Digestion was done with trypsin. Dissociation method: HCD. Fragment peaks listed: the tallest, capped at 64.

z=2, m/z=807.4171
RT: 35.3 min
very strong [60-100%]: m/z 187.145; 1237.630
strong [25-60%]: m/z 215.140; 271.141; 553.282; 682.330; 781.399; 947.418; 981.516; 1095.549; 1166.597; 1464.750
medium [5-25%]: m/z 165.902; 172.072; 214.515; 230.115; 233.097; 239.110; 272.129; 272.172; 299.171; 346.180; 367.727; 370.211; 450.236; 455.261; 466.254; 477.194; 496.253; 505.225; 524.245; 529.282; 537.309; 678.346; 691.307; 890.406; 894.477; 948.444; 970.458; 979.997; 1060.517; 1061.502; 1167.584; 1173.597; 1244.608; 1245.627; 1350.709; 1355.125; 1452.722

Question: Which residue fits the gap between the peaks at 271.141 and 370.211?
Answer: Spacing 99.070 -> valine (V), residue mass 99.068.

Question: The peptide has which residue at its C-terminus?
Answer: The residue is lysine (K).

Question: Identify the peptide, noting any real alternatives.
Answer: GNVVAILGAQWGDEGK - near certain, 99%

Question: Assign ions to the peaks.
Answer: 172.07 b2, 271.14 b3, 370.21 b4, 505.23 y5, 537.31 b6-NH3, 691.31 y6, 890.41 y8, 947.42 y9, 1060.52 y10, 1173.60 y11

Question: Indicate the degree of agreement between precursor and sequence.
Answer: We calculate m/z 807.4177, so the error is -0.8 ppm.

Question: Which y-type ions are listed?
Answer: y5, y6, y8, y9, y10 and y11.

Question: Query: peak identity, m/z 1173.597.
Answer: Peak at m/z 1173.597, assigned y11: the last 11 residues (ILGAQWGDEGK), charge 1+.

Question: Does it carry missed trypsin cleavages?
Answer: Missed sites: 0.